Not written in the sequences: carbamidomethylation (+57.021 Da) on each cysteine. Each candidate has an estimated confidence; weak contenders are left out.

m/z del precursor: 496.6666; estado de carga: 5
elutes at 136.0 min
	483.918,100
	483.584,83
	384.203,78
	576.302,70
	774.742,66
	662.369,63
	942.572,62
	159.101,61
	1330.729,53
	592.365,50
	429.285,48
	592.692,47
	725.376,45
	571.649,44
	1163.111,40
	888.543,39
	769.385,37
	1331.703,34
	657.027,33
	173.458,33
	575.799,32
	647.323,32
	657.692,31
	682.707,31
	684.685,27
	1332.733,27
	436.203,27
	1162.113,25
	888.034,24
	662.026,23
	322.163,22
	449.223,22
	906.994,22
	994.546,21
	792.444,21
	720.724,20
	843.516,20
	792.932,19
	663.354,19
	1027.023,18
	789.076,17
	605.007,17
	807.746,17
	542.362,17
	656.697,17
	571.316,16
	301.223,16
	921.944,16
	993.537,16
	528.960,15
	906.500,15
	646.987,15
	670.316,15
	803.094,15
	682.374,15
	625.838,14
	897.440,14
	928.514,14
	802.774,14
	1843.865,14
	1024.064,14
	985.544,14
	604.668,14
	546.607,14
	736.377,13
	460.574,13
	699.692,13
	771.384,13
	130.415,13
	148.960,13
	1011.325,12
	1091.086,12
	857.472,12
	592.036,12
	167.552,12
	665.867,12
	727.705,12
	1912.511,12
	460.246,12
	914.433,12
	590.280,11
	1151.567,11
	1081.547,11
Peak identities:
- 159.101: z1
- 322.163: z2
- 436.203: z3
- 670.316: z5
- 769.385: z6
- 897.440: z7
- 449.223: z7++
- 575.799: z9++
- 384.203: z9+++
- 460.246: z11+++
- 546.607: z13+++
- 590.280: z14+++
- 646.987: z16+++
- 684.685: z17+++
- 301.223: c3
- 429.285: c4
- 542.362: c5
- 843.516: c8
- 942.572: c9
- 1330.729: c12
- 792.444: c14++
- 682.374: c18+++
- 774.742: c20+++
- 647.323: z16+++ isotope
- 682.707: c18+++ isotope
Best match: VLAQLLGMVCEVRPQVHPNYR
ID confidence: near certain, 99%
Modified residues: only the fixed ones
Calculated monoisotopic mass: 2478.2988 Da
Share of listed intensity explained: 35%
From protein: V-type proton ATPase subunit G 2 (Atp6v1g2, Q9WTT4)
Position in protein: 95-115
Observed mass: 2478.297 Da

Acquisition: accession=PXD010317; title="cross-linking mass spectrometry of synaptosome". The sample comes from Mus musculus. Experimental condition: run type: fraction series; strain: C57BL/6; material: hippocampus; extract: synaptosome fraction; treatment: DSSO cross-linking; fraction: SCX fraction 18. The digesting enzyme was trypsin. The instrument was LTQ Orbitrap Elite, and the fragmentation method was ETD.